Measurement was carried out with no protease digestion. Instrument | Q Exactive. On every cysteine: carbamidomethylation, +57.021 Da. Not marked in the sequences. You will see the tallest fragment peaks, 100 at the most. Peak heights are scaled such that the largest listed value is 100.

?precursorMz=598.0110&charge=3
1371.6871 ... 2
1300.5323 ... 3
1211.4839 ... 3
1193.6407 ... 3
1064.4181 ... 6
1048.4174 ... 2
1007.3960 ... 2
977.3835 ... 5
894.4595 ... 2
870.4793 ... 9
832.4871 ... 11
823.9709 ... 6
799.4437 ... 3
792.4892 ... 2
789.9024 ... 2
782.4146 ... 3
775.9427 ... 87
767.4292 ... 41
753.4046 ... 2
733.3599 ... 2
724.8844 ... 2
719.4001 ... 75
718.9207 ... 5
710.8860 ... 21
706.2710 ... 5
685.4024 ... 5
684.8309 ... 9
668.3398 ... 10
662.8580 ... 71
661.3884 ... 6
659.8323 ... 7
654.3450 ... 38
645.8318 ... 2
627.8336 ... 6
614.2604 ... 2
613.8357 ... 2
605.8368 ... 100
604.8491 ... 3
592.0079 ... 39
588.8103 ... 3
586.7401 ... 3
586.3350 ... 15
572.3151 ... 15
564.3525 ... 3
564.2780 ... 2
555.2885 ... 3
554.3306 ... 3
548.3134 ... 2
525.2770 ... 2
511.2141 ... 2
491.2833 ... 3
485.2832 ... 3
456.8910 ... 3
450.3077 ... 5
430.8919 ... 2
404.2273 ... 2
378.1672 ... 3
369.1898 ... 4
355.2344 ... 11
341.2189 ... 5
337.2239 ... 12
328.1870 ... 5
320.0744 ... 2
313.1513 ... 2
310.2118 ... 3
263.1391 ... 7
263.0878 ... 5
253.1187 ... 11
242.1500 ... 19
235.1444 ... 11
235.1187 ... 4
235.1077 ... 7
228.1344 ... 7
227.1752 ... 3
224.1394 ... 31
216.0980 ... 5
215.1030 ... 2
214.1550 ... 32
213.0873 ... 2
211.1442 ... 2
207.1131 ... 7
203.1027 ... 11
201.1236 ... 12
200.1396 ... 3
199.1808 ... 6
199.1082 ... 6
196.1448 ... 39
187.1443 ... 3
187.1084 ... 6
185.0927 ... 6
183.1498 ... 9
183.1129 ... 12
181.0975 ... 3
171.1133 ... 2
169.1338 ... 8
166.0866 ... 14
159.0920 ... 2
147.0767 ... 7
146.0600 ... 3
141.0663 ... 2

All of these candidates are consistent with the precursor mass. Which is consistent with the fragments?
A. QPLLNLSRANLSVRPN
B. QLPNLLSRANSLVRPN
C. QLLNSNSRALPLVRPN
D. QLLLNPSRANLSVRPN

Choice D (QLLLNPSRANLSVRPN). Matching b and y ions: 6 for A, 7 for B, 6 for C and 12 for D.

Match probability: 99%
Interpreted peaks: 485.28 (y4), 572.32 (y5), 685.40 (y6), 799.44 (y7), 870.48 (y8), 605.84 (y11(2+)), 662.86 (y12(2+)), 719.40 (y13(2+)), 775.94 (y14(2+)), 832.49 (y15(2+)), 242.15 (b2), 355.23 (b3), 213.09 (y2-NH3), 369.19 (y3-NH3), 555.29 (y5-NH3), 782.41 (y7-NH3), 1193.64 (y11-NH3), 654.35 (y12-NH3(2+)), 710.89 (y13-NH3(2+)), 767.43 (y14-NH3(2+)), 823.97 (y15-NH3(2+)), 224.14 (b2-H2O), 337.22 (b3-H2O), 450.31 (b4-H2O), 564.35 (b5-H2O), 214.16 (a2), 592.01 (prec-H2O(3+)), 183.11 (int LS-H2O), 185.09 (int PS), 187.11 (int SV), 199.18 (int LL-CO), 200.14 (int LN-CO), 201.12 (int LS), 227.18 (int LL), 228.13 (int LN), 341.22 (int LLN)